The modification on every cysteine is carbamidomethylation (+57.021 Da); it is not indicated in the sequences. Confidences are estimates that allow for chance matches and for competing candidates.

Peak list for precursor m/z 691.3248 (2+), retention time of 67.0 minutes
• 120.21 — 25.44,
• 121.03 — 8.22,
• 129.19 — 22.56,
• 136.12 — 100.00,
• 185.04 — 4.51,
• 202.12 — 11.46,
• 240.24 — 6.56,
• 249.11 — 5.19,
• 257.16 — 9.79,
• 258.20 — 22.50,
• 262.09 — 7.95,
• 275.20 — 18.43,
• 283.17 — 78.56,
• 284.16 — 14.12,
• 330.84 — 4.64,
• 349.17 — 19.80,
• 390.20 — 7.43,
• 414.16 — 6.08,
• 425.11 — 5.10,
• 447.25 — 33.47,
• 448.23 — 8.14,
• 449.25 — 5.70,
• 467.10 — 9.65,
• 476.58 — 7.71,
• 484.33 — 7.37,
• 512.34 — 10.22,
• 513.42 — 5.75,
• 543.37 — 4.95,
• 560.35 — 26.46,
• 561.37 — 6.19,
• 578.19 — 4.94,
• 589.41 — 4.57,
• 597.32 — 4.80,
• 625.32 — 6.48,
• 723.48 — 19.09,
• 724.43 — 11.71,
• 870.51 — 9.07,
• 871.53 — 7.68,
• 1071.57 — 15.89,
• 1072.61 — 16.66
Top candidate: FYSNFYLGDQK
Confidence in the match: 0.99
Mods: none; Molecular formula: C66H88N14O19; Intensity explained: 67%; Source protein: glucan endo-1,3-beta-D-glucosidase (FOXG_03014, A0A0J9UHW4); Protein's organism: Fusarium oxysporum; Neutral mass: 1380.635 Da
Fragment assignments:
275.20	y(2) +QK
390.20	y(3) +D
447.25	y(4) +G
560.35	y(5) +L
723.48	y(6) +Y
870.51	y(7) +F
1071.57	y(9) +SN
512.34	b(4)
129.19	y(1)-H2O
257.16	y(2)-H2O
258.20	y(2)-NH3
543.37	y(5)-NH3
283.17	a(2)
136.12	immonium Y
448.23	y(4) isotope
561.37	y(5) isotope
724.43	y(6) isotope

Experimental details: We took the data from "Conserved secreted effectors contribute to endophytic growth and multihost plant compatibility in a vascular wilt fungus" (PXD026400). Biological source: Fusarium oxysporum f. sp. lycopersici 4287. The sample: strain: 4287; extract: secreted proteins, 3 kDa cutoff concentrate, in-gel trypsin digest. Digestion protease: trypsin. The instrument used was LTQ Orbitrap Elite. Fragment tolerance: 0.5 m/z.